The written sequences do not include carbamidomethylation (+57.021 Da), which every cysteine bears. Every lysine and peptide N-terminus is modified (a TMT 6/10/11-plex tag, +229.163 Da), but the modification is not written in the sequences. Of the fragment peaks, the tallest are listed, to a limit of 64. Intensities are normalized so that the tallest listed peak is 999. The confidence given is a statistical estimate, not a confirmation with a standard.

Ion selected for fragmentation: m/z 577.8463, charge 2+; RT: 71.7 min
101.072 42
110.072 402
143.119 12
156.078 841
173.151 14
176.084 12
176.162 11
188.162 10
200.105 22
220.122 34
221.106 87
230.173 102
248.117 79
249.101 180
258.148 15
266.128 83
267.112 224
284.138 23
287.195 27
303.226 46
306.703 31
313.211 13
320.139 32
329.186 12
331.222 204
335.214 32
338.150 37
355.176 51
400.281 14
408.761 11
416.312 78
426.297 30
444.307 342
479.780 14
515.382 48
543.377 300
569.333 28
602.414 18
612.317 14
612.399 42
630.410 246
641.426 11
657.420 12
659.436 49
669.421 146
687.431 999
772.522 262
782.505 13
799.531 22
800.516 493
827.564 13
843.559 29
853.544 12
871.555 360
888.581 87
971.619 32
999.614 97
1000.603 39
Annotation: 156.078: y1 +H, 284.138: y2 +Q, 355.176: y3 +A, 612.317: y6 +SGI, 331.222: b1 +T, 444.307: b2 +I, 543.377: b3 +V, 630.410: b4 +S, 687.431: b5 +G, 800.516: b6 +I, 871.555: b7 +A, 999.614: b8 +Q, 266.128: y2-H2O, 267.112: y2-NH3, 338.150: y3-NH3, 426.297: b2-H2O, 612.399: b4-H2O, 669.421: b5-H2O, 782.505: b6-H2O, 853.544: b7-H2O, 303.226: a1, 416.312: a2, 515.382: a3, 602.414: a4, 659.436: a5, 772.522: a6, 843.559: a7, 971.619: a8, 569.333: p-NH3++, 200.105: AQ internal, 258.148: SGI internal, 329.186: SGIA internal, 101.072: Q immonium, 110.072: H immonium, 230.173: whole tag
Proposed peptides:
#1 TIVSGIAQH (99%)
Elemental formula: C48[13C]4H88N13[15N]O15 | Calculated monoisotopic mass: 1153.6658 Da | Precursor mass error: +10.6 ppm | Backbone bonds with an ion: 8 of 8 | Taxon: Desulfitobacterium hafniense | Observed mass: 1153.678 Da | Cleavage: one end was not made by the enzyme | Order taken from the database: none

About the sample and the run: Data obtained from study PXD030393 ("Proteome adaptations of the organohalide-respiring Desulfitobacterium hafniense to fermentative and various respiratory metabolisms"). The analysed material came from Desulfitobacterium hafniense DCB-2. Sample details: strain: DCB-2; material: cells; extract: OFF-Gel peptide fraction; fraction: 10. The digesting enzyme was trypsin. Note that the data were acquired on Orbitrap Fusion Lumos with HCD fragmentation.